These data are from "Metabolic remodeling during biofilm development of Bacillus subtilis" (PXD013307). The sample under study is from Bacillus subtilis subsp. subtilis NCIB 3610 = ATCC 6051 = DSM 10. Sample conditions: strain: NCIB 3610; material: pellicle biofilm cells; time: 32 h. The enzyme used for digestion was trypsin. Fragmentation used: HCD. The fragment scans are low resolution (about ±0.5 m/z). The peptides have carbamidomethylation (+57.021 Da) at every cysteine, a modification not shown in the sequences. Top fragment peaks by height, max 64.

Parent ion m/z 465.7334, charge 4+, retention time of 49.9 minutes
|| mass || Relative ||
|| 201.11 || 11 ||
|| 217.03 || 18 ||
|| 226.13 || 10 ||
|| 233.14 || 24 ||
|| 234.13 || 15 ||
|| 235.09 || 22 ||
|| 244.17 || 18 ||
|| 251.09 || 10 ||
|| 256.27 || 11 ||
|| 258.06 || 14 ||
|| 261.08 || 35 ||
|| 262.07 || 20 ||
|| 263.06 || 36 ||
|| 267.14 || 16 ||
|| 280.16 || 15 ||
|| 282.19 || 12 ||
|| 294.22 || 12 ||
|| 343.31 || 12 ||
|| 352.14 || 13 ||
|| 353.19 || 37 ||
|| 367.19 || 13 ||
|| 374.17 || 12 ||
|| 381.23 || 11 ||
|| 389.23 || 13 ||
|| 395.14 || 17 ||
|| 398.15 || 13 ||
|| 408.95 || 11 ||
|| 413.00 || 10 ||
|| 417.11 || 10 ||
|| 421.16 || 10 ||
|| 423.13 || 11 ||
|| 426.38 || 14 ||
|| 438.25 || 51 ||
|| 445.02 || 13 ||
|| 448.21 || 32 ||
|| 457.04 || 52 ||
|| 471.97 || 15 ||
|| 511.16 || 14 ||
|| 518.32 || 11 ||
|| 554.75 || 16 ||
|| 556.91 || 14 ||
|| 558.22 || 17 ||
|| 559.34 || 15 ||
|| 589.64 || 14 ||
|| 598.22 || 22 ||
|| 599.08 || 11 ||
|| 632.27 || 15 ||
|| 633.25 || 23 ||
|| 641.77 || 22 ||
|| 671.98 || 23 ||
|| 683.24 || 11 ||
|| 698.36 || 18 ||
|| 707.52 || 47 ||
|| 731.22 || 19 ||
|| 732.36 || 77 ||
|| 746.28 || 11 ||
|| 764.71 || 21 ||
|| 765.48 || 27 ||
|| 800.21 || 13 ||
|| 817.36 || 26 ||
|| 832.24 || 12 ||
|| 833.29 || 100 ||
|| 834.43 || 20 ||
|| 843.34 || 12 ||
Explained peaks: 261.08: y2, 374.17: y3, 448.21: y11+++, 511.16: y4 or b9++, 518.32: b5, 554.75: y9++, 598.22: y10++, 671.98: y11++, 707.52: y12++
Best candidate: ALFDAFSHMDTLHLNK
Estimated probability: 99%
Modified residues: none; Chemical formula: C84H126N22O24S; Monoisotopic mass: 1858.9036 Da; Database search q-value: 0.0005; Order taken from the database: A1-D4, H8-H13, N15-K16